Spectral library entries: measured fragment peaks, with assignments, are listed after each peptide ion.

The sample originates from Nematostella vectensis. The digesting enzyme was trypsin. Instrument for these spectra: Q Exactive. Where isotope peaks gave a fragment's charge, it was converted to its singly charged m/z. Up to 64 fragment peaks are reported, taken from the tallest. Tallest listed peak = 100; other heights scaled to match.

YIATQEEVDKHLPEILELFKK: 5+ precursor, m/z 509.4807
- (175.119, 5.7)
- (185.129, 3.4) [internal-IA]
- (199.108, 6.3) [internal-PE-28]
- (213.086, 2.9)
- (215.139, 2.9) [internal-EI-28]
- (227.103, 18.8) [internal-PE]
- (230.114, 7.2) [internal-TQ]
- (231.124, 2.9)
- (241.082, 7.2)
- (243.134, 6.0) [internal-EI]
- (244.128, 2.6) [internal-DK]
- (249.134, 2.7)
- (249.160, 83.9) [a(2)]
- (251.151, 8.5) [internal-HL]
- (275.207, 10.8) [y(2)]
- (276.170, 9.7) [internal-FK]
- (277.154, 18.9) [b(2)]
- (285.087, 6.5)
- (288.202, 14.0)
- (323.701, 3.2) [y(5)-18(2+)]
- (340.185, 12.8) [internal-LPE]
- (385.207, 2.6)
- (422.276, 15.0) [y(3)]
- (481.243, 4.9)
- (494.272, 2.8) [internal-DKHL]
- (501.269, 5.4)
- (501.719, 3.1)
- (535.360, 18.8) [y(4)]
- (550.056, 2.6)
- (564.317, 2.5)
- (589.307, 2.7)
- (605.337, 2.7)
- (646.393, 3.0) [y(5)-18]
- (650.361, 7.9)
- (652.366, 7.8)
- (664.404, 28.2) [y(5)]
- (690.338, 3.0)
- (695.393, 2.9) [internal-PEILEL]
- (699.389, 3.1)
- (704.364, 2.7)
- (718.344, 3.3)
- (720.345, 4.5)
- (748.351, 2.8)
- (777.489, 25.5) [y(6)]
- (792.466, 5.8)
- (805.972, 2.6)
- (831.362, 5.7)
- (833.388, 10.8)
- (890.568, 11.6) [y(7)]
- (962.458, 6.7)
- (989.521, 5.2)
- (1019.608, 2.9) [y(8)]
- (1038.490, 9.4)
- (1116.666, 100.0) [y(9)]
- (1118.681, 2.7)
- (1366.813, 4.1) [y(11)]
- (1377.662, 8.1)
- (1490.752, 5.6)
- (1494.900, 5.4) [y(12)]
- (1967.088, 10.6) [y(16)]
- (2032.929, 15.1)
- (2078.122, 37.0) [y(17)-17]
- (2143.144, 3.7)
- (2196.198, 13.5) [y(18)]
Reliability: near certain, 99%

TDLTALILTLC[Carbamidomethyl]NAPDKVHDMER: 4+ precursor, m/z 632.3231
- (175.119, 6.2) [y(1)]
- (185.129, 15.5)
- (185.165, 8.3)
- (187.144, 6.2)
- (189.087, 10.8) [a(2)]
- (197.129, 19.8)
- (199.181, 12.0)
- (213.086, 4.9)
- (213.160, 7.6)
- (217.082, 23.4) [b(2)]
- (227.175, 9.6)
- (258.145, 6.8)
- (268.166, 6.4) [internal-LTA-18]
- (286.176, 15.3) [internal-LTA]
- (298.212, 5.6) [internal-ALI]
- (312.156, 7.6) [b(3)-18]
- (330.166, 7.6) [b(3)]
- (347.192, 17.5)
- (399.260, 11.7) [internal-LTAL]
- (435.202, 10.1) [y(3)]
- (448.247, 5.6)
- (460.277, 19.4)
- (514.288, 5.0)
- (557.257, 9.4)
- (573.362, 13.2)
- (600.294, 5.2) [y(15)(3+)]
- (638.314, 5.8)
- (656.316, 29.6) [y(11)(2+)]
- (660.392, 79.9)
- (687.287, 16.0) [y(5)]
- (725.381, 15.7)
- (753.375, 27.1)
- (755.390, 7.4)
- (759.462, 79.6)
- (786.352, 5.1) [y(6)]
- (824.454, 52.5)
- (830.497, 100.0)
- (834.880, 5.3) [y(14)-17(2+)]
- (852.444, 78.3)
- (914.450, 6.8) [y(7)]
- (923.516, 29.9)
- (937.534, 19.7)
- (943.580, 66.9)
- (951.513, 47.6)
- (965.531, 29.2)
- (991.556, 7.3)
- (1008.575, 11.6)
- (1022.548, 17.5)
- (1036.581, 20.2)
- (1042.648, 21.2)
- (1064.598, 19.4)
- (1064.608, 4.8)
- (1126.527, 48.4) [y(9)]
- (1135.639, 15.0)
- (1197.566, 8.0) [y(10)]
- (1471.640, 58.7) [y(12)]
- (1584.715, 31.6) [y(13)]
- (1685.771, 84.6) [y(14)]
- (1780.847, 11.7) [y(15)-18]
- (1795.021, 13.7)
- (1798.856, 95.7) [y(15)]
- (1911.936, 38.4) [y(16)]
- (2025.029, 11.1) [y(17)]
- (2096.054, 7.4) [y(18)]
Reliability: near certain, 99%

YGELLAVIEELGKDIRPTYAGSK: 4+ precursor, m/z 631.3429
- (179.082, 12.1)
- (185.128, 6.8) [internal-LA]
- (185.164, 5.4)
- (187.072, 9.1) [internal-GE]
- (193.097, 8.6) [a(2)]
- (199.180, 6.6) [internal-LL-28]
- (201.124, 3.7)
- (207.076, 5.1)
- (215.139, 10.3) [internal-EL-28]
- (221.092, 27.6) [b(2)]
- (227.175, 6.7) [internal-LL]
- (239.176, 3.1)
- (243.134, 12.2) [internal-EL]
- (245.186, 4.0)
- (259.092, 6.1) [internal-EE]
- (272.160, 3.6)
- (284.197, 6.8) [internal-LAV]
- (291.166, 3.2) [y(3)]
- (298.211, 7.8) [internal-LLA]
- (300.155, 22.9) [internal-GEL]
- (322.139, 3.9) [a(3)]
- (338.206, 3.5)
- (343.143, 3.5)
- (350.134, 25.5) [b(3)]
- (372.179, 4.4) [internal-IEE]
- (405.140, 3.6)
- (413.238, 7.3) [internal-GELL]
- (460.313, 4.1)
- (463.217, 6.2) [b(4)]
- (484.274, 5.3)
- (525.268, 3.1) [y(5)]
- (542.279, 5.9)
- (607.383, 4.3)
- (628.275, 6.1)
- (672.320, 3.6)
- (678.420, 8.7)
- (723.367, 6.4) [y(7)]
- (785.401, 3.4)
- (787.100, 4.4) [y(22)(3+)]
- (787.425, 4.2)
- (841.480, 13.3) [b(8)-18]
- (884.475, 3.7)
- (955.507, 9.6)
- (970.528, 9.1) [b(9)-18]
- (992.552, 93.8) [y(9)]
- (1031.568, 4.0)
- (1057.558, 15.9)
- (1068.590, 3.6)
- (1107.576, 3.3) [y(10)]
- (1108.578, 5.2)
- (1292.682, 4.4)
- (1292.692, 31.2) [y(12)]
- (1405.778, 25.7) [y(13)]
- (1516.811, 7.4) [y(14)-18]
- (1534.819, 34.1) [y(14)]
- (1645.848, 22.7) [y(15)-18]
- (1663.864, 70.9) [y(15)]
- (1758.932, 6.5) [y(16)-18]
- (1776.947, 100.0) [y(16)]
- (1876.015, 50.0) [y(17)]
- (1929.049, 3.2) [y(18)-18]
- (1947.050, 78.4) [y(18)]
- (2060.141, 30.2) [y(19)]
- (2173.221, 5.8) [y(20)]
Reliability: near certain, 99%

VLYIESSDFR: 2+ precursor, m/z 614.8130
- (86.097, 100.0) [immonium L/I]
- (101.071, 10.7)
- (102.055, 9.3) [immonium E]
- (104.053, 4.5)
- (110.072, 20.7)
- (120.081, 20.3) [immonium F]
- (127.087, 4.1)
- (129.102, 27.2)
- (130.086, 6.1)
- (136.076, 72.0) [immonium Y]
- (143.118, 5.7)
- (147.113, 8.6)
- (159.091, 3.5)
- (171.113, 10.3)
- (175.119, 15.2) [y(1)]
- (183.113, 3.7)
- (183.149, 3.6)
- (185.092, 4.6)
- (185.129, 4.2)
- (185.165, 64.8) [a(2)]
- (186.087, 5.4)
- (187.107, 3.5)
- (195.076, 4.4)
- (197.128, 7.8)
- (199.107, 4.1)
- (201.123, 5.7)
- (211.144, 4.6)
- (212.103, 7.6)
- (213.160, 47.2) [b(2)]
- (215.139, 9.5) [internal-IE-28]
- (228.135, 4.8)
- (229.117, 4.9)
- (229.155, 6.1)
- (237.123, 28.9)
- (239.113, 3.7)
- (240.098, 4.0)
- (242.149, 7.6)
- (243.132, 5.7) [internal-IE]
- (249.160, 37.8) [internal-LY-28]
- (262.140, 5.8)
- (272.125, 11.2)
- (277.154, 15.2) [internal-LY]
- (281.122, 5.0)
- (288.203, 13.2)
- (311.214, 4.1)
- (322.187, 45.5) [y(2)]
- (330.201, 4.7)
- (331.202, 4.9)
- (353.182, 7.7)
- (371.192, 5.6)
- (376.223, 17.4) [b(3)]
- (410.283, 3.7)
- (524.245, 4.6) [y(4)]
- (569.339, 4.0)
- (596.374, 4.8)
- (611.277, 25.0) [y(5)]
- (722.304, 5.4) [y(6)-18]
- (731.366, 6.4)
- (740.320, 59.3) [y(6)]
- (830.433, 10.8)
- (853.404, 38.9) [y(7)]
- (929.499, 5.3)
- (957.455, 5.3)
- (1016.467, 54.8) [y(8)]
Reliability: near certain, 99%

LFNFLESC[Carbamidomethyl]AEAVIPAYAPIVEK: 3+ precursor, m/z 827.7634
- (175.119, 2.4)
- (183.149, 1.8) [internal-IP-28]
- (185.128, 3.5)
- (211.144, 2.4) [internal-IP]
- (233.165, 3.2) [a(2)]
- (261.159, 2.4) [b(2)]
- (262.119, 1.7) [internal-FN]
- (276.155, 1.6) [y(2)]
- (298.213, 1.7)
- (310.213, 1.6) [internal-VIP]
- (332.160, 3.7) [internal-PAY]
- (356.191, 1.7)
- (375.198, 4.7) [b(3)]
- (403.197, 4.9) [internal-PAYA]
- (427.231, 2.7)
- (439.256, 2.7) [internal-PIVE]
- (448.149, 3.6) [internal-ESC[Carbamidomethyl]A]
- (496.250, 1.6)
- (504.241, 1.1)
- (519.186, 2.2)
- (522.272, 2.7) [b(4)]
- (577.196, 1.4)
- (585.361, 18.9) [y(5)]
- (606.273, 1.6)
- (613.336, 3.9) [internal-PAYAPI]
- (618.331, 1.2) [b(5)-17]
- (635.359, 3.4) [b(5)]
- (656.400, 6.5) [y(6)]
- (712.406, 4.4)
- (756.448, 1.2)
- (764.399, 5.5) [b(6)]
- (819.459, 11.6) [y(7)]
- (841.451, 3.0)
- (890.499, 7.3) [y(8)]
- (987.550, 100.0) [y(9)]
- (1001.570, 1.7)
- (1082.494, 2.4) [b(9)]
- (1100.637, 6.5) [y(10)]
- (1114.651, 1.6)
- (1211.544, 5.7) [b(10)]
- (1236.674, 4.2)
- (1264.576, 1.4) [b(11)-18]
- (1265.559, 2.3) [b(11)-17]
- (1282.578, 13.7) [b(11)]
- (1307.706, 2.6)
- (1308.726, 1.6)
- (1364.650, 1.3)
- (1381.646, 2.0) [b(12)]
- (1427.794, 2.6)
- (1854.987, 3.3)
- (1968.061, 3.0)
- (2081.153, 3.0)
Reliability: near certain, 99%

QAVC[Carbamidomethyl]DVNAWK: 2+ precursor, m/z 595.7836
- (84.045, 11.1) [immonium Q-17]
- (84.081, 50.7) [immonium K-17]
- (86.097, 49.5)
- (101.071, 11.8) [a(1)]
- (104.053, 6.7)
- (110.072, 28.0)
- (120.081, 10.3)
- (129.102, 100.0) [y(1)-18]
- (130.086, 13.1) [y(1)-17]
- (133.043, 12.4) [immonium C(cam)]
- (136.076, 28.4)
- (147.113, 36.1) [y(1)]
- (155.081, 9.6)
- (157.133, 6.9)
- (159.092, 21.2) [immonium W]
- (172.072, 7.4)
- (172.108, 9.9) [a(2)]
- (175.119, 13.9)
- (182.092, 7.1) [b(2)-18]
- (192.077, 3.7)
- (200.103, 8.1) [b(2)]
- (201.123, 9.3)
- (207.112, 22.3)
- (209.104, 15.2)
- (226.118, 3.3)
- (235.108, 7.9)
- (244.166, 7.4)
- (250.118, 6.7)
- (254.147, 5.3)
- (262.140, 3.9)
- (299.173, 3.5) [b(3)]
- (324.130, 21.6)
- (333.192, 8.2) [y(2)]
- (402.247, 9.3)
- (504.763, 7.2)
- (518.268, 6.6) [y(4)]
- (531.288, 10.4)
- (559.317, 4.2)
- (578.271, 3.6)
- (602.324, 7.4)
- (617.340, 3.5) [y(5)]
- (676.834, 3.5)
- (682.801, 3.5)
- (711.379, 6.7)
- (732.363, 12.2) [y(6)]
- (747.329, 3.7)
- (752.470, 10.2)
- (776.401, 14.4)
- (776.875, 15.5)
- (800.470, 14.2)
- (801.456, 4.0)
- (840.365, 6.1) [b(8)-18]
- (846.409, 3.6)
- (892.401, 24.0) [y(7)]
- (908.440, 3.9)
- (962.497, 8.5)
- (980.576, 5.7)
- (991.467, 9.0) [y(8)]
- (1007.506, 4.0)
- (1012.547, 37.4)
- (1085.606, 23.5)
- (1128.543, 10.9)
- (1146.552, 5.3)
- (1172.554, 39.7)
Reliability: near certain, 99%